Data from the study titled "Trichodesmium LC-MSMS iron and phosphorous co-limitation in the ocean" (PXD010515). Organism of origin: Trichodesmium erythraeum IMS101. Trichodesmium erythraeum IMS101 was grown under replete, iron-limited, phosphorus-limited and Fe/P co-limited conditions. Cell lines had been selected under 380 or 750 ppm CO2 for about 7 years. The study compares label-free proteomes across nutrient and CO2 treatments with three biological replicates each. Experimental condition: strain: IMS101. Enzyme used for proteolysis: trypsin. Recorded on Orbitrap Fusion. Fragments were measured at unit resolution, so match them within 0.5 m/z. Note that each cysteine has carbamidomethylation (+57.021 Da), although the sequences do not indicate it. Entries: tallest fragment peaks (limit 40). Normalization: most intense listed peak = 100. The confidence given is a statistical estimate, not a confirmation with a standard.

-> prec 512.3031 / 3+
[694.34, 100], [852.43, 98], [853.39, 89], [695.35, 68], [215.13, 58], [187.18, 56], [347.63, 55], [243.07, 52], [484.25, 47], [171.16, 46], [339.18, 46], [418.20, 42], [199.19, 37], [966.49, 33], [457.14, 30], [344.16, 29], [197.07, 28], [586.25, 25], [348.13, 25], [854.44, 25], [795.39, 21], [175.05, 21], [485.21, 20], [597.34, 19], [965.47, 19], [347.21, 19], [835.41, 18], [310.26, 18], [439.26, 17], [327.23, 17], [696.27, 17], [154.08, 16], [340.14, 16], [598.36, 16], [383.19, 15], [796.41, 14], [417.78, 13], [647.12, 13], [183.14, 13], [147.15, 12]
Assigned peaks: 175.05: y1 +R, 383.19: y3 +HA, 484.25: y4 +T, 597.34: y5 +L, 694.34: y6 +P, 347.63: y6²⁺, 795.39: y7 +T, 852.43: y8 +G, 965.47: y9 +I, 215.13: b2 +IT, 457.14: b4 +LE, 835.41: y8-NH3, 417.78: y8-H2O²⁺, 197.07: b2-H2O, 310.26: b3-H2O, 439.26: b4-H2O, 187.18: a2, 485.21: y4+i
Possible identities: {"ITLELIGTPLTHAR": 0.99}
Modified residues: none; Precursor error: -0.3 ppm; Bonds covered: 10 of 13; Observed mass: 1533.887 Da